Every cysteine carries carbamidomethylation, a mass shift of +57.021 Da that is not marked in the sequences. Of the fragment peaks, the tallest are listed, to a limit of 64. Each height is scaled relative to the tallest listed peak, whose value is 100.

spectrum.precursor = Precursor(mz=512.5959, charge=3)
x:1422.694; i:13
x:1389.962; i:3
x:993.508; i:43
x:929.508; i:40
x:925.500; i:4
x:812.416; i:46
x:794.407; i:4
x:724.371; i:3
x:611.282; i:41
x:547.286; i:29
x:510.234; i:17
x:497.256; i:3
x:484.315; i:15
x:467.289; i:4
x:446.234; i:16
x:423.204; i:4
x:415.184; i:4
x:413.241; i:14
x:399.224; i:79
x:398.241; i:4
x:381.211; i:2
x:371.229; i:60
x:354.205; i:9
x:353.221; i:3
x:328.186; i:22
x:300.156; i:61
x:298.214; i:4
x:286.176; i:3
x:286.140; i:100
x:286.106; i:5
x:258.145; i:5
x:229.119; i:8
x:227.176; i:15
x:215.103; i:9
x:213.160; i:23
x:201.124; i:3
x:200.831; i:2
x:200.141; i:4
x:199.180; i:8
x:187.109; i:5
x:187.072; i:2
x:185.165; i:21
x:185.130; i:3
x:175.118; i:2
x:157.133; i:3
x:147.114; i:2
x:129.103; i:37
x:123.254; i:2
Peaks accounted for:
175.118 y1
423.204 y3
510.234 y4
611.282 y5
724.371 y6
993.508 y9
497.256 y9++
1422.694 y13
229.119 b2
415.184 b4
812.416 b8
925.500 b9
446.234 y4-CH4SO
547.286 y5-CH4SO
929.508 y9-CH4SO
794.407 b8-H2O
201.124 a2
286.176 int TAI
398.241 int AKPT
Sequences that fit:
#1 LN(deam)DAKPTAITSTM(ox)R - high, 98%
Chemical formula: C63H110N18O24S
Precursor mass error: -0.2 ppm
Matched intensity: 36%
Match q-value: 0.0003

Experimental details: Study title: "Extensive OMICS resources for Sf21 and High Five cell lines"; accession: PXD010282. Species in the dataset: Spodoptera frugiperda and Trichoplusia ni. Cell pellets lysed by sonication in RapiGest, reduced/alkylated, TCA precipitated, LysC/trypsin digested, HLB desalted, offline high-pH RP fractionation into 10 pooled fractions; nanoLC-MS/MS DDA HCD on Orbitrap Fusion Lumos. Recorded for this sample: strain: High Five; material: cells; extract: tryptic peptides, high pH reversed-phase prefractionated; method: MaxQuant Andromeda peak list, HCD FTMS. The enzyme used for digestion was trypsin. Fragment m/z values are singly charged equivalents where a charge could be assigned, and as recorded otherwise.